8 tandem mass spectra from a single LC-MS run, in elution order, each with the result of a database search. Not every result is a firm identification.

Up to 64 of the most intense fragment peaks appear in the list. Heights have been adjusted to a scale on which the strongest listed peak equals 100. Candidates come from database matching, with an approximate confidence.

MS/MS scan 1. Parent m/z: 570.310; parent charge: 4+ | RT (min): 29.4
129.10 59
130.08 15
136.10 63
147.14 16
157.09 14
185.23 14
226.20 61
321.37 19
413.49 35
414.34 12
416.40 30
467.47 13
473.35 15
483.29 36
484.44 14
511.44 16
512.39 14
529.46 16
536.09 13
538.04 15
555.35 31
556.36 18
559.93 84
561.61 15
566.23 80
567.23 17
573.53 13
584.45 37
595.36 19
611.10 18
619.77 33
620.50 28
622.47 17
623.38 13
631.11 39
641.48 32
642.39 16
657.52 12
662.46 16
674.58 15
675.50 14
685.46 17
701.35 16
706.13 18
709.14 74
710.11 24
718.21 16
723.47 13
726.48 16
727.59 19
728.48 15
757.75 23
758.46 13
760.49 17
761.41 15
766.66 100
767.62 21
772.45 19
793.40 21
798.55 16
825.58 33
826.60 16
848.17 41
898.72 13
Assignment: no reliable match
Observed mass: 2277.211 Da

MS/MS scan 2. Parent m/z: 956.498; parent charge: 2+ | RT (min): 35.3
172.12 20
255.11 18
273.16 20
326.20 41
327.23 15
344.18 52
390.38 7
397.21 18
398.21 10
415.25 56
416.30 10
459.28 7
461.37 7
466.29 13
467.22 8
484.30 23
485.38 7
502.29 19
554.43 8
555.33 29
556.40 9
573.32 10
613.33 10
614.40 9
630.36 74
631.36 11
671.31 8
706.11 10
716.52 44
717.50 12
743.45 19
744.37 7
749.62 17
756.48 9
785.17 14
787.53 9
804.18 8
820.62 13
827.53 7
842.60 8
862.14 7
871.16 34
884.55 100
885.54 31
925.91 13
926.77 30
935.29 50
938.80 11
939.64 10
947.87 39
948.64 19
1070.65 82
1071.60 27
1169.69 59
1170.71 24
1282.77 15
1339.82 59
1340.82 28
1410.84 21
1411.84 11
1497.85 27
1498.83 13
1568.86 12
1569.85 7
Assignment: (carb)-QTAASAGLVDAPAPSAASRK (90%)
Elemental formula: C79H134N26O29 | Observed mass: 1910.981 Da
Annotation: 172.12 b1, 255.11 b2-H2O, 273.16 b2, 326.20 b3-H2O, 344.18 b3, 390.38 y3, 397.21 b4-H2O, 415.25 b4, 416.30 b4 M+1, 461.37 y4, 484.30 b5-H2O, 502.29 b5, 555.33 b6-H2O, 556.40 b6-H2O M+1, 573.32 b6, 613.33 b7-NH3, 630.36 b7, 631.36 b7 M+1, 706.11 y15 2+, 716.52 y7, 717.50 y7 M+1, 743.45 b8, 744.37 b8 M+1, 749.62 y16 2+, 785.17 y17 2+, 787.53 y8, 820.62 y18 2+, 842.60 b9, 862.14 y19-H2O 2+, 871.16 y19 2+, 884.55 y9, 885.54 y9 M+1, 947.87 parent-H2O 2+, 1070.65 y11, 1071.60 y11 M+1, 1169.69 y12, 1170.71 y12 M+1, 1282.77 y13, 1339.82 y14, 1340.82 y14 M+1, 1410.84 y15, 1411.84 y15 M+1, 1497.85 y16, 1498.83 y16 M+1, 1568.86 y17, 1569.85 y17 M+1

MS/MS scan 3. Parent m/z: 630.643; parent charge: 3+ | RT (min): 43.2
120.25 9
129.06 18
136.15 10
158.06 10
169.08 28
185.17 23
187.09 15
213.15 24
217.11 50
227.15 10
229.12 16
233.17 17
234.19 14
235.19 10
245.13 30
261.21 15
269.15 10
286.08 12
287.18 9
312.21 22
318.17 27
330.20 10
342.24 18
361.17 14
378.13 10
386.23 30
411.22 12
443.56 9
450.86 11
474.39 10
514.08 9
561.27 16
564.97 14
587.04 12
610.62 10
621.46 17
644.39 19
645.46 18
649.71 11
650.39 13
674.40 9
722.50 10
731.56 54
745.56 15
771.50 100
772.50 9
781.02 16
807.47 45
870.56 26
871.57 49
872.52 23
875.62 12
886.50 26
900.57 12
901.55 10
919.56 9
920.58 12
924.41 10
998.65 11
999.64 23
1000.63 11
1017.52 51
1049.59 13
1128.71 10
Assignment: (carb)-ANTVYGLGFSSEHHLSK (75%)
Observed mass: 1888.907 Da
Annotation: 120.25 imm F, 129.06 y1-H2O, 136.15 imm Y, 217.11 y2-NH3, 229.12 b2, 312.21 b3-H2O, 330.20 b3 or y3-NH3, 411.22 b4-H2O, 564.97 y10 2+, 621.46 y5 or y11 2+, 649.71 y12 2+, 731.56 y13 2+, 781.02 y14 2+, 924.41 y8, 1128.71 y10

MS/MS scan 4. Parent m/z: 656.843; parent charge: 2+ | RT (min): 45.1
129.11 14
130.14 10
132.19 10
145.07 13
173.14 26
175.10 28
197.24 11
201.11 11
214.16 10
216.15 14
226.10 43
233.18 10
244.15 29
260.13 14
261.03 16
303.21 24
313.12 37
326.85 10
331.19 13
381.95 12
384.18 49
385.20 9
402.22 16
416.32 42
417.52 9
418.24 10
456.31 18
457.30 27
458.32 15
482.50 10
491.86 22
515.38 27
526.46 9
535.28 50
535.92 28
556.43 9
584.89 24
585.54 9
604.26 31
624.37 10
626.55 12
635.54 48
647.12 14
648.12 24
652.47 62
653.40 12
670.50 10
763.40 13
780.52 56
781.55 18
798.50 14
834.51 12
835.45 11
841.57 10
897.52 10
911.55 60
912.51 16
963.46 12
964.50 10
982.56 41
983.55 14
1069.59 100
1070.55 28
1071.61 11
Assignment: (carb)-TVSAMQHVLQR (90%)
Elemental formula: C54H93N19O17S | Observed mass: 1311.671 Da
Annotation: 145.07 b1, 175.10 y1, 216.15 a2, 226.10 b2-H2O, 244.15 b2, 303.21 y2 or a3, 313.12 b3-H2O, 326.85 y5 2+, 331.19 b3, 384.18 b4-H2O, 385.20 b4-H2O M+1, 402.22 b4, 416.32 y3, 417.52 y3 M+1, 456.31 y7 2+, 491.86 y8 2+, 515.38 y4, 535.28 y9 2+, 584.89 y10 2+, 648.12 parent-H2O 2+, 652.47 y5, 653.40 y5 M+1, 780.52 y6, 781.55 y6 M+1, 798.50 b7, 897.52 b8, 911.55 y7, 912.51 y7 M+1, 982.56 y8, 983.55 y8 M+1, 1069.59 y9, 1070.55 y9 M+1

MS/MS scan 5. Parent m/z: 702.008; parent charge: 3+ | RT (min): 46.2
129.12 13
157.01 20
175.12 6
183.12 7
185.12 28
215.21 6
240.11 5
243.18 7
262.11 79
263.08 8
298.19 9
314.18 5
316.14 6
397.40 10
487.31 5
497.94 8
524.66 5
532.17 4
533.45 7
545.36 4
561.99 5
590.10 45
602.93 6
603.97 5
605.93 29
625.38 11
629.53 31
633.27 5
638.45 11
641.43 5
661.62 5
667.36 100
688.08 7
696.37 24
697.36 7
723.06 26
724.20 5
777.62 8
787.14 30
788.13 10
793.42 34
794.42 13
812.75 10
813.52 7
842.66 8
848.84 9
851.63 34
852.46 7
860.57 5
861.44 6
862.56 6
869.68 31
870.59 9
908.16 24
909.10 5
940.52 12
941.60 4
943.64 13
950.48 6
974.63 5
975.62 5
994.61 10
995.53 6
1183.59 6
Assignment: LALEKYEEM(cam)FPAFTDSR (45%); alternatively LALEKYE(cam)EMFPAFTDSR (10%); alternatively LALE(cam)KYEEMFPAFTDSR (5%); alternatively LALEKYEE(cam)MFPAFTDSR (5%)
The peaks do not settle the modification site.
Observed mass: 2103.002 Da
Annotation for the leading candidate: 175.12 y1, 185.12 b2, 262.11 y2, 298.19 b3, 397.40 y7 2+, 625.38 y5, 629.53 y10 2+, 696.37 y6, 697.36 y6 M+1, 793.42 y7, 794.42 y7 M+1, 940.52 y8, 941.60 y8 M+1

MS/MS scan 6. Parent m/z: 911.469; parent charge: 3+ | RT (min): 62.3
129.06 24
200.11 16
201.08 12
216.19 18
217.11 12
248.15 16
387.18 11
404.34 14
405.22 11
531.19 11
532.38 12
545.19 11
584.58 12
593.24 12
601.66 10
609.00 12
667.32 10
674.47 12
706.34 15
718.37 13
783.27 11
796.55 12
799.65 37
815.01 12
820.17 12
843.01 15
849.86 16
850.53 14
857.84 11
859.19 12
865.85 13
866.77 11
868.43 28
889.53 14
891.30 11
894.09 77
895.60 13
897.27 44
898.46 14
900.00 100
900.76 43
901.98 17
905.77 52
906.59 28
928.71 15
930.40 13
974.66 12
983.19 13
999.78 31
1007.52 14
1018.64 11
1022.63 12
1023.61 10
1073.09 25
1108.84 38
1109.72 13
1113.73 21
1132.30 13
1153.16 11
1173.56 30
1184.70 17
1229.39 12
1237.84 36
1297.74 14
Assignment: not identified
Observed mass: 2731.385 Da

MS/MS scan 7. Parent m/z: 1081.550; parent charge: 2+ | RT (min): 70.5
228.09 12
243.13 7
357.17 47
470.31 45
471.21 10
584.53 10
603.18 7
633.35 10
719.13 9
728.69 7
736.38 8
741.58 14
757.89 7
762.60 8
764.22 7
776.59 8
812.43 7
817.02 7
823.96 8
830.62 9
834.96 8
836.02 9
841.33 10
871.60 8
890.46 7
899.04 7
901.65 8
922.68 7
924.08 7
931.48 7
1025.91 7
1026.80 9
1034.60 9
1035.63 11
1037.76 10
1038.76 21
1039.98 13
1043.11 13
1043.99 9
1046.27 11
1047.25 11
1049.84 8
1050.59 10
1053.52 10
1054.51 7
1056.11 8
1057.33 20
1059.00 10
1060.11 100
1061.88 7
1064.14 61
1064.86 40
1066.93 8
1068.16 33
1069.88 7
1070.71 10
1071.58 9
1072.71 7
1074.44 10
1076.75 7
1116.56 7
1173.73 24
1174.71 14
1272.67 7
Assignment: (carb)-AIEIYEQVGANTMDNPLLK (90%)
Elemental formula: C94H152N24O32S | Observed mass: 2161.085 Da
Annotation: 228.09 b2, 243.13 y2-NH3, 357.17 b3, 470.31 y4 or b4, 584.53 y5, 633.35 b5, 812.43 y7-H2O, 830.62 y7, 890.46 b7, 931.48 y8, 1116.56 y10, 1173.73 y11, 1174.71 y11 M+1, 1272.67 y12

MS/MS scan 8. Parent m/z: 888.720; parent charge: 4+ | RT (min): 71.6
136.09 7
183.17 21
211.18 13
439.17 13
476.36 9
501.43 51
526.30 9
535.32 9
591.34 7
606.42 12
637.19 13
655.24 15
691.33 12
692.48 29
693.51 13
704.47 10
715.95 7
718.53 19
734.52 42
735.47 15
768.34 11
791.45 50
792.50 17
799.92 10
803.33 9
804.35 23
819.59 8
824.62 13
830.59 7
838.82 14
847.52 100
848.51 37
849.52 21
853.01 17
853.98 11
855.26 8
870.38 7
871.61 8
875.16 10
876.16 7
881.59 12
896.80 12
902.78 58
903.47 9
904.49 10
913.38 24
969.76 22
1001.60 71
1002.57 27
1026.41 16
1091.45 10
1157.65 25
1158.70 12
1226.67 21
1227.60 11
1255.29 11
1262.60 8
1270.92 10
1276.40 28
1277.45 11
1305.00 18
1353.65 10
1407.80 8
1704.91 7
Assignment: (carb)-LIQHAQIPPEDSEIITNMAHLGVPIVTDSTLR (60%)
Observed mass: 3550.851 Da
Annotation: 476.36 y4, 501.43 y9 2+, 535.32 b4, 591.34 y5, 606.42 b5, 692.48 y6, 693.51 y6 M+1, 704.47 y13 2+, 734.52 b6, 735.47 b6 M+1, 791.45 y7, 792.50 y7 M+1, 830.59 b7-NH3, 847.52 b7, 848.51 b7 M+1, 870.38 y24 3+, 902.78 y25 3+, 904.49 y8, 913.38 y17 2+, 969.76 y18 2+, 1001.60 y9, 1002.57 y9 M+1, 1026.41 y19 2+ or b28 3+, 1157.65 y11, 1158.70 y11 M+1, 1226.67 b22 2+, 1270.92 y12, 1276.40 b23 2+, 1305.00 y24 2+, 1353.65 y25 2+, 1407.80 y13

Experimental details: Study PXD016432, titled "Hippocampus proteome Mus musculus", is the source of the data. The origin of the sample is Mus musculus. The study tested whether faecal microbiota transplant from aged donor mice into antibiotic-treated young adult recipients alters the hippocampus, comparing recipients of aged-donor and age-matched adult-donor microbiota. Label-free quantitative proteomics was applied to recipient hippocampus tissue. Proteolytic enzyme: trypsin. The spectra come from Orbitrap Fusion ETD, and fragmentation was by HCD. Low-resolution MS/MS; allow 0.5 m/z on fragment masses.